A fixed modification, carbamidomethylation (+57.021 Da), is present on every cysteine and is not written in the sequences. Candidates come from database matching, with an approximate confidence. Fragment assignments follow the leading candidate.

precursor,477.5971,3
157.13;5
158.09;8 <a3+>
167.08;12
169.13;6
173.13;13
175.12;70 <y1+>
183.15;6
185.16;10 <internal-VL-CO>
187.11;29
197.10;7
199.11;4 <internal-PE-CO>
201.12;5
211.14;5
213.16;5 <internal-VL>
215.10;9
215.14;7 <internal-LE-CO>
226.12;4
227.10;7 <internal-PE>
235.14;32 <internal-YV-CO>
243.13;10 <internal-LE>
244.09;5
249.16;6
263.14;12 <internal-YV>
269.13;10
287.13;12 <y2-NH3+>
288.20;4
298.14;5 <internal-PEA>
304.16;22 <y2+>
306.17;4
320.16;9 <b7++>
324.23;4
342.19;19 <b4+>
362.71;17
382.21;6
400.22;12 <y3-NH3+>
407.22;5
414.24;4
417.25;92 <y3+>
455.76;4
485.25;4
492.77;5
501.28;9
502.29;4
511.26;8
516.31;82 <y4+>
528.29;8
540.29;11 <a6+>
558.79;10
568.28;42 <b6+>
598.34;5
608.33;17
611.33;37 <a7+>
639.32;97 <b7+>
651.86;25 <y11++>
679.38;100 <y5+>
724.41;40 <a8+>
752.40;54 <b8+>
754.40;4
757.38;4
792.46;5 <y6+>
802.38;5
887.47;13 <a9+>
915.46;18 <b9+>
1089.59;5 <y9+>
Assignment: GAGRPEAIYVLER (prob. 99%)
Chemical formula: C63H103N19O19 | Error: +1.2 ppm | Matched intensity: 78% | Source protein: Xanthine dehydrogenase family protein, large subunit (SPO3019, Q5LP33) | Protein positions: 365-377 | Organism: Ruegeria pomeroyi | Neutral mass: 1429.769 Da

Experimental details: Species in the dataset: Alteromonas macleodii and Ruegeria pomeroyi DSS-3. Sample conditions: strain: DSS-3; material: cells; medium: acetate. Cleavage enzyme: trypsin. MS instrument: Orbitrap Fusion.